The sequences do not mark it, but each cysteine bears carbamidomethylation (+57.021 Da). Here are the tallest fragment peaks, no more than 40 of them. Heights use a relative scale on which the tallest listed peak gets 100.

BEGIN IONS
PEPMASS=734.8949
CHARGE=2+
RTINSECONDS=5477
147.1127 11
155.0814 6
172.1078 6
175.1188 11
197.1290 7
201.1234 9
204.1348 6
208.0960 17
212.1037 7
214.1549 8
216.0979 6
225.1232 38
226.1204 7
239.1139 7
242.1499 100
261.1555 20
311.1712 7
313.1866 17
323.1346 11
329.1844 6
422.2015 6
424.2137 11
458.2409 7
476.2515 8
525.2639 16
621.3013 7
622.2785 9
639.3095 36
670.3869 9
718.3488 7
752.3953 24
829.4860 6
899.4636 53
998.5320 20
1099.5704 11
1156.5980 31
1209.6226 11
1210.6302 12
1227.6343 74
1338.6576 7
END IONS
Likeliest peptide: LQAGTVFINTYNK (secure, 99%)
Modified residues: none
Matched intensity: 81%
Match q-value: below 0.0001
Order not fixed by the main ion series: L1-Q2, T10-Y11
Peak annotations: 147.1127 (y(1)) | 201.1234 (int TV) | 214.1549 (a(2)) | 216.0979 (int NT) | 225.1232 (b(2)-NH3) | 242.1499 (b(2)) | 261.1555 (y(2)) | 311.1712 (int INT-H2O) | 313.1866 (b(3)) | 329.1844 (int INT) | 476.2515 (int FINT) | 525.2639 (y(4)) | 621.3013 (y(5)-H2O) | 622.2785 (y(5)-NH3) | 639.3095 (y(5)) | 752.3953 (y(6)) | 899.4636 (y(7)) | 998.5320 (y(8)) | 1099.5704 (y(9)) | 1156.5980 (y(10)) | 1209.6226 (y(11)-H2O) | 1210.6302 (y(11)-H2O isotope) | 1227.6343 (y(11)) | 1338.6576 (y(12)-NH3)

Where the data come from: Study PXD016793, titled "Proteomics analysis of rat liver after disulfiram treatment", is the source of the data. Organism(s): Rattus norvegicus. The sample: strain: Sprague-Dawley; material: liver; treatment: none (standard diet alone); dose: 0 mg/kg body weight; medium: standard diet; time: 12 weeks. Proteolysis was carried out with trypsin. The measurements used Q Exactive as the mass spectrometer and HCD for fragmentation.